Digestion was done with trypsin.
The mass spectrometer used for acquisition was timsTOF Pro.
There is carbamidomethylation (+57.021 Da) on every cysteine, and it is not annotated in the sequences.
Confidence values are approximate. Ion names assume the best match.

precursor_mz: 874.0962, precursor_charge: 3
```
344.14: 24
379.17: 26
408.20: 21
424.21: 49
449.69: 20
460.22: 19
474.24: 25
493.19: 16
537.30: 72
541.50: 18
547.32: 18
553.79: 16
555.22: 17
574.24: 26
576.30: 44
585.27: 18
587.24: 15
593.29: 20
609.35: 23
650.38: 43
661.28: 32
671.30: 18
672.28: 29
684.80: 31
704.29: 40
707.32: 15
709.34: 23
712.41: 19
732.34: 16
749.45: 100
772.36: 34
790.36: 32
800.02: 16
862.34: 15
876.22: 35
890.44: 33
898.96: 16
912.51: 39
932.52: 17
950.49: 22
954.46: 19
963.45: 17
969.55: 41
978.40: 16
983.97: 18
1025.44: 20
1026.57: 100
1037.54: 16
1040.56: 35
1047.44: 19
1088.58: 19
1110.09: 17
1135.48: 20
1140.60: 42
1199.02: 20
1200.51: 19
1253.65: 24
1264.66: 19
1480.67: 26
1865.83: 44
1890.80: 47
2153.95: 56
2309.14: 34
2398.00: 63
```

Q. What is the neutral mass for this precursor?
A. With 1.00728 as the proton mass, (m/z − 1.00728) × 3 = 2619.267 Da.

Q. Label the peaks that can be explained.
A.
344.14 → int(VDE)
379.17 → b3
424.21 → y3
474.24 → b4-H2O
537.30 → y4
593.29 → b5
650.38 → y5
707.32 → b6
749.45 → y6
790.36 → b7-H2O
912.51 → y7
969.55 → y8
1026.57 → y9
1140.60 → y10
1480.67 → b13

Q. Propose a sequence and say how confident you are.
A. YNTLTNTVDETDLNGGYVLLNYK [confident, 99%]

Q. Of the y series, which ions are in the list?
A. y3, y4, y5, y6, y7, y8, y9 and y10.

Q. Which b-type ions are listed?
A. b3, b5, b6 and b13.